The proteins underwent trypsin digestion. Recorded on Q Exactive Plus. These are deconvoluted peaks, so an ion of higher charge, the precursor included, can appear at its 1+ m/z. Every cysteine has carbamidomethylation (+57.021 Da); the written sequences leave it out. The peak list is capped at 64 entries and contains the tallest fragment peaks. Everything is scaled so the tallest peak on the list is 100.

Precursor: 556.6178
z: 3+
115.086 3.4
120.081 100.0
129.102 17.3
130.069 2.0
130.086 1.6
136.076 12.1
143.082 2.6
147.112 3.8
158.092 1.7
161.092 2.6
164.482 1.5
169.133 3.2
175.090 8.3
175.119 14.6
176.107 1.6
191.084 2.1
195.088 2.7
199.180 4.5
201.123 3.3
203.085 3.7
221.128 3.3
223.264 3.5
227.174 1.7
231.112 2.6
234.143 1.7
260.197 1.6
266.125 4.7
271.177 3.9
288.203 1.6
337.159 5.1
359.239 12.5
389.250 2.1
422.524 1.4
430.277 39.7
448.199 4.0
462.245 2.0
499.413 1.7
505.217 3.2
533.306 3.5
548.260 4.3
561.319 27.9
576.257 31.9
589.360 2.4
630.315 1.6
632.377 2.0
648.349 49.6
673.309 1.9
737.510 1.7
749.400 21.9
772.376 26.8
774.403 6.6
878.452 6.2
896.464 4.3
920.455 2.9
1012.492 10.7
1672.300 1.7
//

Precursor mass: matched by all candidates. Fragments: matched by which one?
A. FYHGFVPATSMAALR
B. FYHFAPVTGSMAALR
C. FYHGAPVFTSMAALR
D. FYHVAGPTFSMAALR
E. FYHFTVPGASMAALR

Answer: C
b and y ion matches: 9 for A, 7 for B, 14 for C, 9 for D and 7 for E.

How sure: secure, 99%
Fragment assignments: AA-CO internal at 115.086, imm F at 120.081, imm Y at 136.076, AA internal at 143.082, y1-NH3 at 158.092, MA-CO internal at 175.090, y1 at 175.119, HG internal at 195.088, MA internal at 203.085, HGA internal at 266.125, y2-NH3 at 271.177, y2 at 288.203, b6(2+) at 337.159, y3 at 359.239, y4 at 430.277, b3 at 448.199, b4 at 505.217, a5 at 548.260, y5 at 561.319, b5 at 576.257, y6 at 648.349, b6 at 673.309, y7 at 749.400, b7 at 772.376, y8-H2O at 878.452, y8 at 896.464